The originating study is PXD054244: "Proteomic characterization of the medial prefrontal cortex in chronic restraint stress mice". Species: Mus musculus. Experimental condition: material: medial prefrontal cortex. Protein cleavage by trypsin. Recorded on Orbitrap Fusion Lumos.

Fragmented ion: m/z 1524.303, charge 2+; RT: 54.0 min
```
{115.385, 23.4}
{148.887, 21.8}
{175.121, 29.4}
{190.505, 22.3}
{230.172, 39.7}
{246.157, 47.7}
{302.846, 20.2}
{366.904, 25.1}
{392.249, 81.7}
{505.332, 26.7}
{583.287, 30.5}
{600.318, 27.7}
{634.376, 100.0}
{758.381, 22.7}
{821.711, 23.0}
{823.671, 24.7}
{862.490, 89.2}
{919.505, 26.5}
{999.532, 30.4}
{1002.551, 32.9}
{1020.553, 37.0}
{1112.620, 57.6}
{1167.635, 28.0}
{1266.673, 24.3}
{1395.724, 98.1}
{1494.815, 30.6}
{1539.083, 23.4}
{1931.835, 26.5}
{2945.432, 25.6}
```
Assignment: [TMTpro]-SIELDGTFVGTEVPGELGALGTGPAEAR
Reliability: secure
Runners-up: n/a
Modified residues: a TMTpro tag on the N-terminus | Chemical formula: C127[13C]7H216N32[15N]2O46 | Theoretical neutral mass: 3046.5783 Da | Matched intensity: 75% | Cleavages seen: 16 of 27 | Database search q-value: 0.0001 | Neutral mass: 3046.591 Da | Residues whose order the peaks leave open: L4-D5, G10-E12, P14-E16, G18-L20, G21-T22, G23-E26
Fragment assignments: 175.121 [y1] | 246.157 [y2] | 392.249 [b1] | 505.332 [b2] | 583.287 [y6-17] | 600.318 [y6] | 634.376 [b3] | 758.381 [y8] | 862.490 [b5] | 919.505 [b6] | 999.532 [y11] | 1002.551 [b7-18] | 1020.553 [b7] | 1112.620 [y12] | 1167.635 [b8] | 1266.673 [b9] | 1395.724 [y15] | 1494.815 [y16]